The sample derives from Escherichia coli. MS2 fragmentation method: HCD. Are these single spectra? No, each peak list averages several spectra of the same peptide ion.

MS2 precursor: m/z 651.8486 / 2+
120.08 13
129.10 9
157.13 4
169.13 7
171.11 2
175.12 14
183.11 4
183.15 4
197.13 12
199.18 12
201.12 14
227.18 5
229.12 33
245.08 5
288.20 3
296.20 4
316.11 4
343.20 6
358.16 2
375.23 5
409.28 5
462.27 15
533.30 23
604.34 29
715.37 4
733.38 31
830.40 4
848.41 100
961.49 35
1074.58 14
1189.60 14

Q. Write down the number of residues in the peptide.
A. It contains 12 residues.

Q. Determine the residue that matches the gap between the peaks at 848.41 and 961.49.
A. The spacing comes out at 113.08. That corresponds to leucine or isoleucine (L/I), residue mass 113.08.

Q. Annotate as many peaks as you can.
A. 175.12 is y1 +R, 288.20 is y2 +I, 375.23 is y3 +S, 462.27 is y4 +S, 533.30 is y5 +A, 604.34 is y6 +A, 733.38 is y7 +E, 848.41 is y8 +D, 961.49 is y9 +I, 1074.58 is y10 +L, 1189.60 is y11 +D, 229.12 is b2 +ID, 715.37 is y7-H2O, 830.40 is y8-H2O, 201.12 is a2, 199.18 is int LI-CO, 227.18 is int LI, 245.08 is int DE, 316.11 is int DEA, 358.16 is int IDE

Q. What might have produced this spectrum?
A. IDLIDEAASSIR (confident)

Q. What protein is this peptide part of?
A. Chaperone protein ClpB (clpB, P63284), residues 391 to 402.